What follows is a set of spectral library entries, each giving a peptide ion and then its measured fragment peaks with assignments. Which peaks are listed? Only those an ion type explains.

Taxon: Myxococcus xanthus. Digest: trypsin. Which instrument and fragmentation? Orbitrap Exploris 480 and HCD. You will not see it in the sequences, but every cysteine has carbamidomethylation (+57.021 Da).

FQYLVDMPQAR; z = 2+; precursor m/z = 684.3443
276.134(100%) b2
439.198(34%) b3
471.267(71%) y4
602.308(68%) y5
717.337(55%) y6
816.402(64%) y7
929.489(49%) y8
1092.555(97%) y9
ID confidence: 0.99

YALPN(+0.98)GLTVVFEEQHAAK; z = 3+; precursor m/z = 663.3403
270.109(5%) internal PN(+0.98)G
289.187(6%) y3
348.192(6%) b3
383.193(9%) internal LPN(+0.98)G
426.245(6%) y4
480.232(5%) y8^2+
484.239(6%) internal PN(+0.98)GLT
547.615(21%) y15^3+
583.311(10%) internal PN(+0.98)GLTV
714.877(4%) y13^2+
772.393(8%) y14^2+
811.913(7%) y15-H2O^2+
820.918(100%) y15^2+
877.463(6%) y16^2+
959.459(26%) y8
1058.527(19%) y9
1157.597(9%) y10
1258.642(9%) y11
ID confidence: 0.98

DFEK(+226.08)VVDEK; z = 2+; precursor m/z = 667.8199
258.144(52%) y2-H2O
263.102(41%) b2
276.155(79%) y2
373.173(21%) y3-H2O
391.182(100%) y3
466.209(22%) internal EK(+226.08)-H2O
472.246(16%) y6^2+
484.221(20%) internal EK(+226.08)
490.250(83%) y4
527.764(28%) y7-H2O^2+
536.769(17%) y7^2+
589.319(78%) y5
746.317(48%) b4
845.390(31%) b5
943.490(63%) y6
1054.529(15%) y7-H2O
1072.536(53%) y7
ID confidence: 0.90

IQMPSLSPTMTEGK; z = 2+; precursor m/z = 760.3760
373.192(12%) b3
434.229(4%) y4
565.269(4%) y5
574.287(22%) y11^2+
639.807(14%) y12^2+
739.381(3%) b7-H2O
763.366(23%) y7
850.398(21%) y8
963.477(7%) y9
1050.521(13%) y10
1129.562(6%) y11-H2O
1147.566(100%) y11
1278.608(35%) y12
ID confidence: 0.99